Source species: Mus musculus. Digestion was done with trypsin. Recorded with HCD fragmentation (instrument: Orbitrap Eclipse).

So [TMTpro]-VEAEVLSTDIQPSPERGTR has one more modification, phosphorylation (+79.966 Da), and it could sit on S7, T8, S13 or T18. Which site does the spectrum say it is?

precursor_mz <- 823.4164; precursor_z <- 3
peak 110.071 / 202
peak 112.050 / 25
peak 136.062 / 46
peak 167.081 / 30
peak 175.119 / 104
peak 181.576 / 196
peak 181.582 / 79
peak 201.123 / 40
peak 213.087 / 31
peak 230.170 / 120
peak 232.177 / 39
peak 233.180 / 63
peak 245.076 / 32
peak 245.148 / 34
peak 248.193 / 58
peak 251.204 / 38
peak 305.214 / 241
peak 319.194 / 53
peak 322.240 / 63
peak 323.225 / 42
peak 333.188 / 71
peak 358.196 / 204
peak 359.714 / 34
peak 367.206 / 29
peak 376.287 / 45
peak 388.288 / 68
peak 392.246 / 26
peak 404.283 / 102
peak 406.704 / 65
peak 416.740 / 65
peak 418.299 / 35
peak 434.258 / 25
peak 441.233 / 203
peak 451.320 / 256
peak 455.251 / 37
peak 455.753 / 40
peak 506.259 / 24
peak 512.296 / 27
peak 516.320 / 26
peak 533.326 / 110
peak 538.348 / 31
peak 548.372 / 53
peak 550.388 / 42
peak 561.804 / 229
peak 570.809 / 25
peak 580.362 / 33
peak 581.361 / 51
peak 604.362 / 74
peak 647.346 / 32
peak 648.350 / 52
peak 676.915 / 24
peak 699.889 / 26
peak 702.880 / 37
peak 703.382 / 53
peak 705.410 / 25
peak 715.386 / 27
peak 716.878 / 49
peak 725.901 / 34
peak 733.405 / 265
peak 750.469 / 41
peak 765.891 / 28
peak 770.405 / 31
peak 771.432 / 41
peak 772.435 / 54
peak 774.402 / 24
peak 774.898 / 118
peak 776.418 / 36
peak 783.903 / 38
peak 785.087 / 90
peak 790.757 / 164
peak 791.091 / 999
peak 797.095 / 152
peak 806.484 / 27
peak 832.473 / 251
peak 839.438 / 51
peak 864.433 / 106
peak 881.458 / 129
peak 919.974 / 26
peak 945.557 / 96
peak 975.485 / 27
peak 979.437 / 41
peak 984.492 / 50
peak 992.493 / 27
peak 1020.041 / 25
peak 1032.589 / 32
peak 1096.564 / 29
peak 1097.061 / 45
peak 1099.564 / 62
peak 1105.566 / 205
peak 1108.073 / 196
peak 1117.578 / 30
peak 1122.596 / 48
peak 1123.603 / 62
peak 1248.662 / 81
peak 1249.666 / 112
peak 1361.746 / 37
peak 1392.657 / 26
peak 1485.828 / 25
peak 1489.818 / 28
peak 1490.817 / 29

The site that agrees with y(8) at 979.437, b(9) at 1248.662 and b(10) at 1361.746 is S13 and not T8. Compatible with y(4) 2+ at 245.148, y(3) at 333.188 and y(6) 2+ at 358.196: S13. Not compatible: T18. Fits S13, not S7: y(8) at 979.437, b(9) at 1248.662 and b(10) at 1361.746. It sits on S13: [TMTpro]-VEAEVLSTDIQPS[Phospho]PERGTR.

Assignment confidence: 99%
Ions assigned:
- 175.12: y(1)
- 245.15: y(4) 2+
- 305.21: cleaved tag
- 333.19: y(3)
- 358.20: y(6) 2+
- 376.29: a(1)
- 404.28: b(1)
- 441.23: y(8)-H3PO4 2+
- 533.33: b(2)
- 561.80: y(10)-H3PO4 2+
- 604.36: b(3)
- 705.41: a(4)
- 715.39: y(6)
- 733.41: b(4)
- 790.76: precursor-H3PO4 3+
- 832.47: b(5)
- 881.46: y(8)-H3PO4
- 945.56: b(6)
- 979.44: y(8)
- 1032.59: b(7)
- 1122.60: y(10)-H3PO4
- 1123.60: y(10)-H3PO4 isotope
- 1248.66: b(9)
- 1249.67: b(9) isotope
- 1361.75: b(10)
- 1489.82: b(11)
- 1490.82: b(11) isotope